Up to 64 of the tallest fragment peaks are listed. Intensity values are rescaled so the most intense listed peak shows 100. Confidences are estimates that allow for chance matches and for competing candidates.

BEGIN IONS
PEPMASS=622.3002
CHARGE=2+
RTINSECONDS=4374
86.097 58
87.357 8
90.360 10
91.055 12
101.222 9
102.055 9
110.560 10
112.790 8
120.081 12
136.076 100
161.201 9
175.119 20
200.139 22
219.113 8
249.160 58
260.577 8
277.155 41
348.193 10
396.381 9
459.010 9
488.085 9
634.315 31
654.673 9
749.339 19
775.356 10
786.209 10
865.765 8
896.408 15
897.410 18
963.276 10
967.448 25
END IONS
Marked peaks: 86.097 (imm. L/I), 120.081 (imm. F), 136.076 (imm. Y), 175.119 (y1), 219.113 (AF internal), 249.160 (a2), 277.155 (b2), 348.193 (b3), 634.315 (y6), 749.339 (y7), 896.408 (y8), 967.448 (y9)
Ranked matches: {"YLAFDSAVSDR": "very high"}
Elemental formula: C55H82N14O19
Monoisotopic mass: 1242.5881 Da
Precursor error: -1.8 ppm
Intensity explained: 67%
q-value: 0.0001
Protein: Lysosomal Pro-X carboxypeptidase (PRCP, A0A671TDH1)
Residues: 311-321
Order taken from the database: Y1-L2, S6-D10

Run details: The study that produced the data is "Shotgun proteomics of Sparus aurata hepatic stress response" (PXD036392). Origin (species): Sparus aurata. The sample: material: liver; trial: overcrowding; time: 54 days. Peptides were produced with trypsin as the protease. MS used: Q Exactive.